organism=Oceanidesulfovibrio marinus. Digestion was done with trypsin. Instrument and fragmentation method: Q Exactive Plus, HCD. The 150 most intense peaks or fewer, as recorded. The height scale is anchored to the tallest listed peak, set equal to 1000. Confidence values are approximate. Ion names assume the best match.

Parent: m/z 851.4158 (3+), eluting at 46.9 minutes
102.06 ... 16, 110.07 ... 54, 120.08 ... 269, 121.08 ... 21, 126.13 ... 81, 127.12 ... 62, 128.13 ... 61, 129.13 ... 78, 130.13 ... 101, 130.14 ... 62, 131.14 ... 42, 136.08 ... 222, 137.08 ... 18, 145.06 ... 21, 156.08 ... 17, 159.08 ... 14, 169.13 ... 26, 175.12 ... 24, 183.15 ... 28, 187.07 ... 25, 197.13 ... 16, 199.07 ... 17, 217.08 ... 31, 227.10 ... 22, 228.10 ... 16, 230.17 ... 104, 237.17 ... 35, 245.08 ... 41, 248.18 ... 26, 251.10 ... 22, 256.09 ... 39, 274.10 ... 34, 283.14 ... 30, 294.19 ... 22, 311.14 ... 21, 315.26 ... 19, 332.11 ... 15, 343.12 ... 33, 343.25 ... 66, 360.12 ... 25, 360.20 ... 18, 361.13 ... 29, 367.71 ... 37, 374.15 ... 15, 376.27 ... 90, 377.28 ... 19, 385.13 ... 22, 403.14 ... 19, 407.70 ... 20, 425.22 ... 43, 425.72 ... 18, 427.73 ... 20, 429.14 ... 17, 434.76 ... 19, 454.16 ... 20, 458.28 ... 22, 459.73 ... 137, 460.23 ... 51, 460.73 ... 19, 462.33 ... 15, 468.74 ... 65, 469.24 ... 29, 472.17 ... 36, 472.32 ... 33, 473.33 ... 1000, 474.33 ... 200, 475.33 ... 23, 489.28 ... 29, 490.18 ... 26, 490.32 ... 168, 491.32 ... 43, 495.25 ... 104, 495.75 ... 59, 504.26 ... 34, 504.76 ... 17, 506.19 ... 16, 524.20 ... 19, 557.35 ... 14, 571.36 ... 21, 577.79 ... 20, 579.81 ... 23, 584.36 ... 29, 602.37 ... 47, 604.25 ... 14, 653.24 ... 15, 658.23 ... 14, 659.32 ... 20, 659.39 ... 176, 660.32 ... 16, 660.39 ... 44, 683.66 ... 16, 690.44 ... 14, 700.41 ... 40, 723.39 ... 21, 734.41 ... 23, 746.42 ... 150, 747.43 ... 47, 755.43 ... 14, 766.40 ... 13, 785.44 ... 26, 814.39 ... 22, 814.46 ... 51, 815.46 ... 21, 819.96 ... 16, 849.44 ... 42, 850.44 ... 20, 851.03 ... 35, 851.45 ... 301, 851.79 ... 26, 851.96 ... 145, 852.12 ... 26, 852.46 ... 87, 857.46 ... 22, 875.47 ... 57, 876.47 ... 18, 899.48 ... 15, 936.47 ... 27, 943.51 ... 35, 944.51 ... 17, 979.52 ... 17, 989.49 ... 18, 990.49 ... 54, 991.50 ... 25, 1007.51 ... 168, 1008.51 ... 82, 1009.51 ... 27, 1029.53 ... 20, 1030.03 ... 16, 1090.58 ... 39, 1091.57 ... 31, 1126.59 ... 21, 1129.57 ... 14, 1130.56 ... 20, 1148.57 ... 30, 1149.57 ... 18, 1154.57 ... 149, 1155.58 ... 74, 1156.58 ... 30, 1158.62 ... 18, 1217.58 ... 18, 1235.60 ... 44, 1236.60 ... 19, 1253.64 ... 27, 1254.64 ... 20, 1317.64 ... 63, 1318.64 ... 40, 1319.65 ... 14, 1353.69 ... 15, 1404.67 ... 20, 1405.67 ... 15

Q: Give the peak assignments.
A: 376.27: y1 +K[+229.1629]; 473.33: y2 +P; 237.17: y2(2+); 602.37: y3 +E; 659.39: y4 +G; 746.42: y5 +S; 875.47: y6 +E; 990.49: y7 +D; 1148.57: y9 +GT; 1235.60: y10 +S; 343.25: b1 +[+229.1629]-I; 490.32: b2 +F; 734.41: b4 +PM[+15.9949]; 849.44: b5 +D; 936.47: b6 +S; 1007.51: b7 +A; 1154.57: b8 +F; 1317.64: b9 +Y; 1404.67: b10 +S; 584.36: y3-H2O; 857.46: y6-H2O; 1130.56: y9-H2O; 1217.58: y10-H2O; 785.44: b5-CH4SO; 943.51: b7-CH4SO; 989.49: b7-H2O; 1090.58: b8-CH4SO; 1253.64: b9-CH4SO; 315.26: a1; 462.33: a2; 1126.59: a8; 145.06: SG internal; 159.08: SA internal; 187.07: GE internal; 199.07: TD-H2O internal; 217.08: TD internal; 227.10: EP internal; 245.08: DE internal; 251.10: YS internal; 256.09: DSA-H2O internal; 274.10: DSA internal; 283.14: FY-CO internal; 311.14: FY internal; 332.11: DES internal; 360.12: PM[+15.9949]D internal; 361.13: SGTD internal; 403.14: GTDE internal; 102.06: imm. E; 120.08: imm. F; 136.08: imm. Y; 230.17: intact tag; 126.13: reporter; 127.12: reporter; 128.13: reporter; 129.13: reporter; 130.13: reporter; 130.14: reporter; 131.14: reporter; 121.08: imm. F+i; 137.08: imm. Y+i; 377.28: y1+i; 474.33: y2+i; 475.33: y2+2i; 491.32: b2+i; 660.39: y4+i; 747.43: y5+i; 850.44: b5+i; 876.47: y6+i; 944.51: b7-CH4SO+i; 991.50: y7+i; 1008.51: b7+i; 1009.51: b7+2i; 1091.57: b8-CH4SO+i; 1149.57: y9+i; 1155.58: b8+i; 1156.58: b8+2i; 1236.60: y10+i; 1254.64: b9-CH4SO+i; 1318.64: b9+i; 1319.65: b9+2i; 1405.67: b10+i

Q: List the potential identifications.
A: [+229.1629]-IFPM[+15.9949]DSAFYSGTDESGEPK[+229.1629] - almost certain

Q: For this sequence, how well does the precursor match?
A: Calculated m/z: 851.4137; error: +2.4 ppm.